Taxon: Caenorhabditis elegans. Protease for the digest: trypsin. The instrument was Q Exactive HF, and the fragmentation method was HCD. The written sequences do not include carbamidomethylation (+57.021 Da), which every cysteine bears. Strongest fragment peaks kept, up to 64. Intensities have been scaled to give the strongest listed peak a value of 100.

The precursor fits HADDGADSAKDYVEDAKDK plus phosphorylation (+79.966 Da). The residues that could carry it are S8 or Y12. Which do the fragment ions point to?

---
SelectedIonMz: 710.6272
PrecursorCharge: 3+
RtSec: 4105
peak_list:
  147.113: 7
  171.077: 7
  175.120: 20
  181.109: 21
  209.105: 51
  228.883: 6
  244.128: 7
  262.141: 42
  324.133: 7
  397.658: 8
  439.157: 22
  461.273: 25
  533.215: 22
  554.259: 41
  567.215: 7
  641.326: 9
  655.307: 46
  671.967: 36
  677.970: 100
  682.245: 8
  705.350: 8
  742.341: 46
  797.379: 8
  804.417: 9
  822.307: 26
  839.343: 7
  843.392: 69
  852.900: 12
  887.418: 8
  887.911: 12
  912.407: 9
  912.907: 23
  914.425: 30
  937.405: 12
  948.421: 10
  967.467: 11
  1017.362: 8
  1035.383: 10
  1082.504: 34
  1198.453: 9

Localized to S8: HADDGADS[+79.9663]AKDYVEDAKDK. Putting the modification on S8 matches y11^2 at 641.326, y8 at 967.467 and y9 at 1082.504; putting it on Y12 does not.

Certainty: 99%
Labelled peaks:
m/z 147.113: y1 +K
m/z 262.141: y2 +D
m/z 461.273: y4 +AK
m/z 705.350: y6 +ED
m/z 804.417: y7 +V
m/z 967.467: y8 +Y
m/z 1082.504: y9 +D
m/z 641.326: y11^2 +AK
m/z 209.105: b2 +HA
m/z 324.133: b3 +D
m/z 439.157: b4 +D
m/z 567.215: b6 +GA
m/z 682.245: b7 +D
m/z 244.128: y2-H2O
m/z 797.379: y15-H3PO4^2
m/z 912.407: y17-H3PO4^2
m/z 822.307: b9-H3PO4
m/z 533.215: b11-H3PO4^2
m/z 181.109: a2
m/z 677.970: precursor-H3PO4^3